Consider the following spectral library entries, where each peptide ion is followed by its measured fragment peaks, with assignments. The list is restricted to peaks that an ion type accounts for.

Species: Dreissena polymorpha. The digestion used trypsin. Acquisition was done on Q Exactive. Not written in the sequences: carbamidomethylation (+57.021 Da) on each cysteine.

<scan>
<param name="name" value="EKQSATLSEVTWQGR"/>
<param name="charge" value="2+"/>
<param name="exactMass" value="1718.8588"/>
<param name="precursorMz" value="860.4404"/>
<ions>
  <p mz="962.4740" rel="100" ann="y8"/>
  <p mz="1334.6726" rel="95" ann="y12"/>
  <p mz="1176.5969" rel="89" ann="y10"/>
  <p mz="240.1339" rel="81" ann="b2-H2O"/>
  <p mz="1075.5494" rel="62" ann="y9"/>
  <p mz="175.1185" rel="54" ann="y1"/>
  <p mz="828.4130" rel="49" ann="b8-NH3"/>
  <p mz="1247.6459" rel="38" ann="y11"/>
  <p mz="1462.7330" rel="36" ann="y13"/>
  <p mz="647.3281" rel="34" ann="y5"/>
  <p mz="875.4363" rel="30" ann="y7"/>
  <p mz="386.2032" rel="25" ann="b3"/>
  <p mz="746.3935" rel="23" ann="y6"/>
  <p mz="258.1453" rel="23" ann="b2"/>
  <p mz="1445.7218" rel="13" ann="y13-NH3"/>
  <p mz="851.4241" rel="12" ann="prec-H2O++"/>
  <p mz="795.9078" rel="12" ann="y14++"/>
  <p mz="544.2726" rel="12" ann="b5"/>
  <p mz="232.1404" rel="12" ann="y2"/>
  <p mz="368.1904" rel="9" ann="b3-H2O"/>
  <p mz="216.0974" rel="9" ann="int(QS)"/>
  <p mz="360.1990" rel="8" ann="y3"/>
  <p mz="198.0879" rel="7" ann="int(QS-H2O)"/>
</ions>
</scan>
Confidence: 0.99

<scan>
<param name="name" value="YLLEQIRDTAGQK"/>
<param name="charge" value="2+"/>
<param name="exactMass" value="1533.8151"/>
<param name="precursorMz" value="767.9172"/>
<ions>
  <p mz="136.0755" rel="100" ann="immonium Y"/>
  <p mz="249.1595" rel="93" ann="a2"/>
  <p mz="277.1544" rel="74" ann="b2"/>
  <p mz="129.1022" rel="69" ann="y1-H2O"/>
  <p mz="147.1125" rel="38" ann="y1"/>
  <p mz="1258.6759" rel="37" ann="y11"/>
  <p mz="1145.5868" rel="37" ann="y10"/>
  <p mz="629.8411" rel="28" ann="y11++"/>
  <p mz="1260.6615" rel="28" ann="b11"/>
  <p mz="130.0863" rel="24" ann="y1-NH3"/>
  <p mz="759.4026" rel="20" ann="prec-NH3++"/>
  <p mz="332.1919" rel="19" ann="y3"/>
  <p mz="1031.5563" rel="18" ann="b8"/>
  <p mz="1016.5524" rel="17" ann="y9"/>
  <p mz="888.4838" rel="17" ann="y8"/>
  <p mz="1388.7084" rel="16" ann="b12"/>
  <p mz="775.4116" rel="15" ann="y7"/>
  <p mz="258.1432" rel="15" ann="y2-NH3"/>
  <p mz="504.2812" rel="14" ann="y5"/>
  <p mz="999.5129" rel="14" ann="y9-NH3"/>
  <p mz="1203.6256" rel="11" ann="b10"/>
  <p mz="686.3787" rel="11" ann="y12++"/>
  <p mz="1175.6356" rel="10" ann="a10"/>
  <p mz="1241.6445" rel="10" ann="y11-NH3"/>
  <p mz="390.2371" rel="10" ann="b3"/>
  <p mz="1127.5752" rel="9" ann="y10-H2O"/>
  <p mz="1128.5597" rel="9" ann="y10-NH3"/>
  <p mz="1360.7189" rel="9" ann="a12"/>
  <p mz="275.1716" rel="8" ann="y2"/>
  <p mz="243.1331" rel="8" ann="int(LE)"/>
  <p mz="257.1611" rel="8" ann="y2-H2O"/>
  <p mz="403.2265" rel="7" ann="y4"/>
  <p mz="871.4556" rel="7" ann="y8-NH3"/>
  <p mz="315.1667" rel="5" ann="y3-NH3"/>
  <p mz="573.2987" rel="4" ann="y10++"/>
  <p mz="371.1926" rel="4" ann="int(LEQ)"/>
  <p mz="1232.6577" rel="4" ann="a11"/>
  <p mz="758.3724" rel="4" ann="y7-NH3"/>
  <p mz="129.0659" rel="4" ann="int(AG)"/>
  <p mz="186.0875" rel="4" ann="int(GQ)"/>
  <p mz="1132.5955" rel="4" ann="b9"/>
  <p mz="619.3047" rel="4" ann="y6"/>
  <p mz="758.8992" rel="4" ann="prec-H2O++"/>
  <p mz="215.1389" rel="3" ann="int(LE-CO)"/>
  <p mz="508.7786" rel="3" ann="y9++"/>
  <p mz="998.5427" rel="3" ann="y9-H2O"/>
  <p mz="1114.5820" rel="3" ann="b9-H2O"/>
  <p mz="500.2696" rel="3" ann="y9-NH3++"/>
</ions>
</scan>
Confidence: 0.99

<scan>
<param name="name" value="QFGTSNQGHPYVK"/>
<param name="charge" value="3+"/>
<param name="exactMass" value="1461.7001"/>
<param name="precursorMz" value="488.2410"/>
<ions>
  <p mz="129.1022" rel="100" ann="y1-H2O"/>
  <p mz="147.1127" rel="57" ann="y1"/>
  <p mz="506.2989" rel="55" ann="y4"/>
  <p mz="120.0810" rel="55" ann="immonium F"/>
  <p mz="110.0714" rel="43" ann="immonium H"/>
  <p mz="130.0863" rel="41" ann="y1-NH3"/>
  <p mz="700.3757" rel="28" ann="y6"/>
  <p mz="246.1803" rel="19" ann="y2"/>
  <p mz="101.0712" rel="18" ann="a1"/>
  <p mz="136.0755" rel="17" ann="immonium Y"/>
  <p mz="259.1074" rel="13" ann="b2-NH3"/>
  <p mz="414.7218" rel="13" ann="y7++"/>
  <p mz="515.2662" rel="10" ann="y9++"/>
  <p mz="802.3440" rel="6" ann="b8-H2O"/>
  <p mz="248.1387" rel="6" ann="a2"/>
  <p mz="350.6961" rel="6" ann="y6++"/>
  <p mz="416.1888" rel="5" ann="b4-H2O"/>
</ions>
</scan>
Confidence: 0.99